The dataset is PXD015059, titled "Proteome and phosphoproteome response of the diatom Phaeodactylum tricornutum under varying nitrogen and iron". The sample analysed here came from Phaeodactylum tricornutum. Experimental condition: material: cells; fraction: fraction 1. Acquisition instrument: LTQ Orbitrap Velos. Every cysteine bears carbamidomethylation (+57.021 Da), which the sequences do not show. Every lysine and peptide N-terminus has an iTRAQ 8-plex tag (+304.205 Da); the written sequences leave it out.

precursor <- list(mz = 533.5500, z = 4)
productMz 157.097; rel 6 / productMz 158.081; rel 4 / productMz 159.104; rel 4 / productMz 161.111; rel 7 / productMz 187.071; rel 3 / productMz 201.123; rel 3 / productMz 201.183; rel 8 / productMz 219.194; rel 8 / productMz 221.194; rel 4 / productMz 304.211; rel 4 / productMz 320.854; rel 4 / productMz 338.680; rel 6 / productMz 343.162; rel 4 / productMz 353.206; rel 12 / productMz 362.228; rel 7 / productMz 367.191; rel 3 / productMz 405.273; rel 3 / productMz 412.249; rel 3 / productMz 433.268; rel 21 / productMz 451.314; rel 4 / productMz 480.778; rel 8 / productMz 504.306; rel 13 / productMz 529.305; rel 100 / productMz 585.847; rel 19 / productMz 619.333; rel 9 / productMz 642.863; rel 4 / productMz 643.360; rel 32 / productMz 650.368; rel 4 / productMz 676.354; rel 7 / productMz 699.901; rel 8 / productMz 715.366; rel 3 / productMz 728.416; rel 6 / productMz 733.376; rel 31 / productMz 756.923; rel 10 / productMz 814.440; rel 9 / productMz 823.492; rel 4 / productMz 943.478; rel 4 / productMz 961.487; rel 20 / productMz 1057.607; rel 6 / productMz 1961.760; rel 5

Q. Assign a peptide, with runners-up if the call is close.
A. {"GAADGGLDIPHSEKR": "high"}

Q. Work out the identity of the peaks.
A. 304.211 = y2++; 823.492 = y4+; 412.249 = y4++; 480.778 = y5++; 320.854 = y5+++; 1057.607 = y6+; 529.305 = y6++; 353.206 = y6+++; 585.847 = y7++; 643.360 = y8++; 699.901 = y9++; 728.416 = y10++; 756.923 = y11++; 814.440 = y12++; 433.268 = b2+; 504.306 = b3+; 619.333 = b4+; 676.354 = b5+; 733.376 = b6+; 961.487 = b8+; 715.366 = b6-H2O+; 943.478 = b8-H2O+; 405.273 = a2+; 187.071 = AD internal; 343.162 = DGGL internal

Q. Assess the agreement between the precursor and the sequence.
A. Theory gives m/z 533.5483; the error is then +3.1 ppm.